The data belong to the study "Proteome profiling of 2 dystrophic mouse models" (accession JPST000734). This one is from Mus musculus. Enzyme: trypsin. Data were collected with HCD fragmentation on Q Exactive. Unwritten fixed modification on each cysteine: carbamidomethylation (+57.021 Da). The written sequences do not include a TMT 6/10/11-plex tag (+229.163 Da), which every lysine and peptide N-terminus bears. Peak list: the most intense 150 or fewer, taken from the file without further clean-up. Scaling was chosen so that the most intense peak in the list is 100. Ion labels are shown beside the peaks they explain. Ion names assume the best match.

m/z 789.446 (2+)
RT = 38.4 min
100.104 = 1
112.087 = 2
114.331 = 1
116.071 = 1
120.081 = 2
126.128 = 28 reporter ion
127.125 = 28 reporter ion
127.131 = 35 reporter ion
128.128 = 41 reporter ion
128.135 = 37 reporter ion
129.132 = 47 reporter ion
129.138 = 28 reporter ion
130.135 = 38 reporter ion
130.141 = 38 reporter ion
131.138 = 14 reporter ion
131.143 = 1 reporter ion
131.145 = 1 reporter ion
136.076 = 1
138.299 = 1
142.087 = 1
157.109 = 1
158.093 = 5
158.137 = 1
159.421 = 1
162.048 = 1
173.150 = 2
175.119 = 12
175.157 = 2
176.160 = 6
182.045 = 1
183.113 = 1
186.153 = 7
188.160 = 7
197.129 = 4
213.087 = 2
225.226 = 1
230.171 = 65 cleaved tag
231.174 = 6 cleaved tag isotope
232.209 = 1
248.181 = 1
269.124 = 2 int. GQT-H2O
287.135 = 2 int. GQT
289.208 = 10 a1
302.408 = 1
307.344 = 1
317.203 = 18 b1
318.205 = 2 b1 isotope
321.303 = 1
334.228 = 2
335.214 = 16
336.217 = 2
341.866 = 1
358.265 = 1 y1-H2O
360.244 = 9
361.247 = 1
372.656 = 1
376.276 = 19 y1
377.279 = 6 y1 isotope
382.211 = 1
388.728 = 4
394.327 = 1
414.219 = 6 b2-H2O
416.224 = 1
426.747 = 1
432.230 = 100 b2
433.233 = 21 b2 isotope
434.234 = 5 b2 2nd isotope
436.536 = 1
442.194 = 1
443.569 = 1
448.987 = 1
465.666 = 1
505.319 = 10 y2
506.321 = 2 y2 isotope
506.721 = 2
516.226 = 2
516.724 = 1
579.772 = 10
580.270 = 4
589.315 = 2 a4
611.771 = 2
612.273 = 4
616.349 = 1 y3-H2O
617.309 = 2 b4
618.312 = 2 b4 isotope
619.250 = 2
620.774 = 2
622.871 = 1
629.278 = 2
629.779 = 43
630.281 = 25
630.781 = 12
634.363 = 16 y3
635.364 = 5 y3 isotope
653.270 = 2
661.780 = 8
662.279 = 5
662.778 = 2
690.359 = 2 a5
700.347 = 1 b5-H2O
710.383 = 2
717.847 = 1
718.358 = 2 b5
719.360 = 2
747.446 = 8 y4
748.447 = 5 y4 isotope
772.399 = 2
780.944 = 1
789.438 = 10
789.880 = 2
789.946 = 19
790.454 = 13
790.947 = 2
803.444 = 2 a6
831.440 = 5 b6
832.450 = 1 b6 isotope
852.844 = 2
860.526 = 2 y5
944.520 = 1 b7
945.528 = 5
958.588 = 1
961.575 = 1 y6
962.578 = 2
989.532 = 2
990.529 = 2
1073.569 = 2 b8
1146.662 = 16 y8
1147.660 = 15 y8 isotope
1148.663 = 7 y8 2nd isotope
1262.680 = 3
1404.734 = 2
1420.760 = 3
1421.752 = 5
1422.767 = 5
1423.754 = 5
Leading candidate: SN[Deamidated]GQTIIEEK 99%
Modifications: deamidation on N2
Molecular formula: C62[13C]8H118N14[15N]2O24
Bonds covered: 8 of 9
Protein: Rho guanine nucleotide exchange factor 6 (Arhgef6, Q8K4I3)
Position in protein: 698-707
Residues whose order the peaks leave open: G3-Q4